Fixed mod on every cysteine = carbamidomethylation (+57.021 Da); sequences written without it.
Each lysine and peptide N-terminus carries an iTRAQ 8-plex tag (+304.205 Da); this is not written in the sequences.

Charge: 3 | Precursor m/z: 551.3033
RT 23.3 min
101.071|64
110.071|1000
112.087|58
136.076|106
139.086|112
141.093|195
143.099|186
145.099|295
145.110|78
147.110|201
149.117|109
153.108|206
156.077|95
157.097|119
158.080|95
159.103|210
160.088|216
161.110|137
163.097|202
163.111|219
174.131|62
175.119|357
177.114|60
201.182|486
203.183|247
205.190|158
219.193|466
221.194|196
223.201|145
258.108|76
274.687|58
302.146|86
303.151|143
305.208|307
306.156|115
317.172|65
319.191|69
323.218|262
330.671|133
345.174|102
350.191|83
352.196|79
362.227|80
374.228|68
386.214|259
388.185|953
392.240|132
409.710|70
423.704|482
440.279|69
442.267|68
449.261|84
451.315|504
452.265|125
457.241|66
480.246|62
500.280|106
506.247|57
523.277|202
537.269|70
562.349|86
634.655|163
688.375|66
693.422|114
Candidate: SMHDALNQK
Est. probability: 99%
PTMs: only the fixed ones; Matched intensity: 36%; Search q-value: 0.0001; Protein match: Peptidase M60 domain-containing protein (C7M84_018877, A0A423SGE8); Taxon: Penaeus vannamei; Measured neutral mass: 1650.888 Da; Order not fixed by the main ion series: none
Ions assigned: 110.071 imm(H) | 388.185 b4^2 | 451.315 y1 | 423.704 b5^2 | 305.208 whole tag | 523.277 b2 | 330.671 b3^2 | 392.240 b1 | 693.422 y3 | 562.349 y2-NH3 | 537.269 b7^2 | 101.071 imm(Q) | 480.246 b6^2

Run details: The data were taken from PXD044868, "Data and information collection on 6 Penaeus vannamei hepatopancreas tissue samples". The origin of the sample is Penaeus vannamei. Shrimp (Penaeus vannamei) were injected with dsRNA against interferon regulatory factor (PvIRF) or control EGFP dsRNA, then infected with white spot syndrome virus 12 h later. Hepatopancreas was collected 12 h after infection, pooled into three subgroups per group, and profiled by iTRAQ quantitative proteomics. Conditions of this sample: material: hepatopancreas; treatment: white spot syndrome virus infection; time: 12 h post infection. The digest was prepared with trypsin. MS used: Q Exactive HF.